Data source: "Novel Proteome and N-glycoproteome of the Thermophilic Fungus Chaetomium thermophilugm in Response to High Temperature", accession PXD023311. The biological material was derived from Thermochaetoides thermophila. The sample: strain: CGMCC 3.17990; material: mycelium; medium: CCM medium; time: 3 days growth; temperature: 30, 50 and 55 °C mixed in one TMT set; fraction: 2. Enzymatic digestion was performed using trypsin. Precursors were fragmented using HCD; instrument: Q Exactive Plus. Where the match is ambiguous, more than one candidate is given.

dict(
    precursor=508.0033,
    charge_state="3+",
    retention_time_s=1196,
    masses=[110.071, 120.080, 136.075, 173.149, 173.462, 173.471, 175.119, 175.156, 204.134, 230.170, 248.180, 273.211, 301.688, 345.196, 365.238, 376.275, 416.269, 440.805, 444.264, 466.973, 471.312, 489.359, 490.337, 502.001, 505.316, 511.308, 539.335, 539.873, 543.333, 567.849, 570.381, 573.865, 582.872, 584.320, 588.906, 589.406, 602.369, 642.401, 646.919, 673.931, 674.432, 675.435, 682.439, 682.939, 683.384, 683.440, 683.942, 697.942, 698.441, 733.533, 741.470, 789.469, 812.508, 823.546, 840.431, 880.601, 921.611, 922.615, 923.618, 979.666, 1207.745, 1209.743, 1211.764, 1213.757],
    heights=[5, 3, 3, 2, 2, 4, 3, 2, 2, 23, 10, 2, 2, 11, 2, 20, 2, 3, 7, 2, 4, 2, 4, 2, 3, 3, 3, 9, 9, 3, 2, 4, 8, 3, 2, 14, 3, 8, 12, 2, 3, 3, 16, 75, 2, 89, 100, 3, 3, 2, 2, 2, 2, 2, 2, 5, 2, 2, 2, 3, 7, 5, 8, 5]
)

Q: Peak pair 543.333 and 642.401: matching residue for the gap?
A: Gap: 99.068 | Match: valine (V) | Residue mass: 99.068

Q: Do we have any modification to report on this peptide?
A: Yes, namely a TMT 6/10/11-plex tag on the N-terminus, a TMT 6/10/11-plex tag on K6 and a TMT 6/10/11-plex tag on K7.

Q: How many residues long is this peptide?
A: Number of residues: 7.

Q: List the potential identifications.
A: (tmt)-DVVVFK(tmt)K(tmt) - 99%

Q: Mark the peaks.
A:
immonium F	120.08
cleaved tag	230.17
b1	345.20
y1	376.28
a2	416.27
y3²⁺	440.81
b2	444.26
y4²⁺	490.34
precursor-H2O³⁺	502.00
y5²⁺	539.87
b3	543.33
b6²⁺	573.87
y6²⁺	589.41
b4	642.40
y2	733.53
b5	789.47
y3	880.60
y4	979.67

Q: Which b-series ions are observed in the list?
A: b1, b2, b3, b4, b5 and b6.